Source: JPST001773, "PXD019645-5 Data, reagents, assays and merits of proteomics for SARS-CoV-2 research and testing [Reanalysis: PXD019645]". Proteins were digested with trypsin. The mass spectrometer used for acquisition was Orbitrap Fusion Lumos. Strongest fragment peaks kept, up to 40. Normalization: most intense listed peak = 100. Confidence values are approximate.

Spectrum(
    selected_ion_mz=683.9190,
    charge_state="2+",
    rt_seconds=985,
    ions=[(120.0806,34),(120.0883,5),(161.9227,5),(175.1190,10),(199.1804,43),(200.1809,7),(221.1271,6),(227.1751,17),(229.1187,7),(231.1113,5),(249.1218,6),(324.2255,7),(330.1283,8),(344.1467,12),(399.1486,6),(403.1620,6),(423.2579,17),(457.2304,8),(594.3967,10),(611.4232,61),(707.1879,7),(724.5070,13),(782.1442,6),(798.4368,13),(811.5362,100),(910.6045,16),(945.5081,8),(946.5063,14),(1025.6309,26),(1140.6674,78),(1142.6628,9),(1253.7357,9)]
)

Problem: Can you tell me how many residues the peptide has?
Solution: It has 12 residues.

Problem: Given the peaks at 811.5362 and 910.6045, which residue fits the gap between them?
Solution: For a gap of 99.0683, the match is valine (V), with residue mass 99.0684.

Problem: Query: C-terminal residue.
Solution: Residue: arginine (R).

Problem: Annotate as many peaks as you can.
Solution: 175.12 (y1 +R) | 611.42 (y5) | 724.51 (y6 +I) | 811.54 (y7 +S) | 910.60 (y8 +V) | 1025.63 (y9 +D) | 1140.67 (y10 +D) | 1253.74 (y11 +L) | 227.18 (b2 +IL) | 457.23 (b4 +DD) | 594.40 (y5-NH3) | 199.18 (a2) | 229.12 (int LD) | 324.23 (int IPL) | 330.13 (int DDV) | 344.15 (int LDD)

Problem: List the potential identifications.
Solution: ILDDVSIPLLLR
Chance of being right: 0.99

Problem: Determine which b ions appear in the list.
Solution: b2 and b4.

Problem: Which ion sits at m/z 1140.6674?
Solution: The identity of the m/z 1140.6674 peak is y10: the last 10 residues (DDVSIPLLLR), charge 1+.